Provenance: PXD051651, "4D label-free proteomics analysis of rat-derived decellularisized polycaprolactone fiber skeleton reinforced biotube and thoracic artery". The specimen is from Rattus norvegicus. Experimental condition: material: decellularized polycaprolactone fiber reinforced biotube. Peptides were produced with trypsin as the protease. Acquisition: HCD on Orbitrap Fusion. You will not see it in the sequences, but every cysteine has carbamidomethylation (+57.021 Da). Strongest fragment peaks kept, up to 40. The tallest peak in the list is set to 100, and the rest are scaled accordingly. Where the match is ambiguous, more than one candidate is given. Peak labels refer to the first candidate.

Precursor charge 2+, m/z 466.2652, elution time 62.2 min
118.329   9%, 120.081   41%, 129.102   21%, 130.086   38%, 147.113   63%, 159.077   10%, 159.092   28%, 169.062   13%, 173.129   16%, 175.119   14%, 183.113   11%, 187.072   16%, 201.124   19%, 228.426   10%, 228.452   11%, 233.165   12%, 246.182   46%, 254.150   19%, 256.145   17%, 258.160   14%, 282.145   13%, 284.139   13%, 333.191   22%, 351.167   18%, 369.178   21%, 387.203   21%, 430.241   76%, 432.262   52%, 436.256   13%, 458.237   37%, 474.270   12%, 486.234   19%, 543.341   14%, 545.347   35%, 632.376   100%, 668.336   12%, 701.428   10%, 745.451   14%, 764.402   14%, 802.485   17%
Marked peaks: y1 +K at 147.113, y2 +V at 246.182, y3 +W at 432.262, y4 +L at 545.347, y5 +S at 632.376, y7 +GL at 802.485, b2 +EG at 187.072, y1-H2O at 129.102, y1-NH3 at 130.086, b2-H2O at 169.062, b3-H2O at 282.145, b4-H2O at 369.178, b6-H2O at 668.336, a2 at 159.077, int(LS-CO) at 173.129, int(LS-H2O) at 183.113, int(LS) at 201.124, int(SLW) at 387.203, imm W at 159.092
ID: EGLSLWVK
Confidence: very high, 99%
Chemical formula: C44H70N10O12
Backbone bonds with an ion: 7 of 7
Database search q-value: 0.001
Protein: Sad1 and UNC84 domain containing 1 (Sun1, A0A8I6A5F2)
Stretches of unproven order: none